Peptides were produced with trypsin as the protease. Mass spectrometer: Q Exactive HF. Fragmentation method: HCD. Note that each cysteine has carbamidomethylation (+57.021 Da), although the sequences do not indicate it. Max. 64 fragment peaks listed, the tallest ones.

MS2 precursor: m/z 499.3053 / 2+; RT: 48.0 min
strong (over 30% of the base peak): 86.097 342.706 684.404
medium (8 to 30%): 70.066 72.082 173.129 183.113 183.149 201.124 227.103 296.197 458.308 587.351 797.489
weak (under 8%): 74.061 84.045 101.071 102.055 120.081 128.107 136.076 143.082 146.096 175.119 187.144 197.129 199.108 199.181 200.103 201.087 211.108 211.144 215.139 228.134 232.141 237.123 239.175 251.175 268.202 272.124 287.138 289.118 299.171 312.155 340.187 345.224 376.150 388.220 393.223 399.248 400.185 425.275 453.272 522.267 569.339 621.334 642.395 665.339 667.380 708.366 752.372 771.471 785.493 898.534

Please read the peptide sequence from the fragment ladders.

Neutral precursor mass: 996.596 Da, from m/z 499.3053 at charge 2+.

y ions: C-terminus first, starting mass water plus a proton (19.018):
y1 175.119: +156.101 = R
y2 232.141: +57.022 = G
y3 345.224: +113.083 = L/I
y4 458.308: +113.084 = L/I
y5 587.351: +129.043 = E
y6 684.404: +97.053 = P
y7 797.489: +113.085 = L/I
y8 898.534: +101.045 = T
MH+ minus the last y ion: 99.07 = V

The sequence assigned to this spectrum is VTLPELIGR, and its computed mass is 996.597 Da. Caveat: nothing in these steps tells L from I.

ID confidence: 99%
Annotated peaks: 684.404 = y6 | 86.097 = immonium L/I | 342.706 = y6 2+ | 183.113 = b2-H2O | 70.066 = immonium P | 201.124 = b2 | 72.082 = immonium V | 296.197 = b3-H2O | 173.129 = a2 | 797.489 = y7 | 458.308 = y4 | 587.351 = y5 | 183.149 = internal LP-CO | 227.103 = internal PE | 399.248 = y7 2+ | 211.144 = internal LP | 898.534 = y8 | 175.119 = y1 | 340.187 = internal LPE | 199.108 = internal PE-CO | 345.224 = y3 | 232.141 = y2 | 187.144 = internal TL-CO | 197.129 = internal TL-H2O | 453.272 = internal LPEL | 215.139 = internal TL | 102.055 = immonium E | 667.380 = y6-NH3 | 569.339 = y5-H2O | 84.045 = immonium E-H2O | 74.061 = immonium T